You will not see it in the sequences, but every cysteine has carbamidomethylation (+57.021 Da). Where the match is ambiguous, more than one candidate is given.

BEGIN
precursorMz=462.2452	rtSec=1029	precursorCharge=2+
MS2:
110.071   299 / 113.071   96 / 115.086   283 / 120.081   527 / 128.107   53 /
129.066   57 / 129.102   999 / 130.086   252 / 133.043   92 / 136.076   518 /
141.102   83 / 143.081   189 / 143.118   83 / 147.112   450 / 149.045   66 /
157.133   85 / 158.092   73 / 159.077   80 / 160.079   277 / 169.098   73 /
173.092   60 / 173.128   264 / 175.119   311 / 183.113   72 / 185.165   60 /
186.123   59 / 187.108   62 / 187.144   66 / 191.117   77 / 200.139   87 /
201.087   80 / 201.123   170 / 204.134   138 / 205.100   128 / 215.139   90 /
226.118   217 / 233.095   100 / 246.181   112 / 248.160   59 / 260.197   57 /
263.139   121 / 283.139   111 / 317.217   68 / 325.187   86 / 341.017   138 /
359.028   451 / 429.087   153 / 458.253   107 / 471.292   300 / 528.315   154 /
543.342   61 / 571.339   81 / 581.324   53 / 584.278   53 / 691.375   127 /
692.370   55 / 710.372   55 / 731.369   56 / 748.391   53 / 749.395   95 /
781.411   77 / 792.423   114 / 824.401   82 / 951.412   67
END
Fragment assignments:
147.112: y1 +K
204.134: y2 +G
317.217: y3 +L
581.324: y5 +TY
710.372: y6 +E
781.411: y7 +A
143.081: b2 +AA
129.102: y1-18
130.086: y1-17
187.108: y2-17
692.370: y6-18
115.086: a2
186.123: a3
136.076: Y immonium
Peptide candidates:
1. AAAETYLGK [0.99]
Theoretical neutral mass: 922.4760 Da
Mass error: -0.2 ppm
Share of listed intensity explained: 34%
Bond coverage: 6 of 8
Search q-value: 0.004
Observed mass: 922.476 Da

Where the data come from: The sample: organism: human gut metagenome; material: feces (ex vivo cultured gut microbiota). The proteins were cleaved with trypsin. Acquisition: HCD on Orbitrap Exploris 480.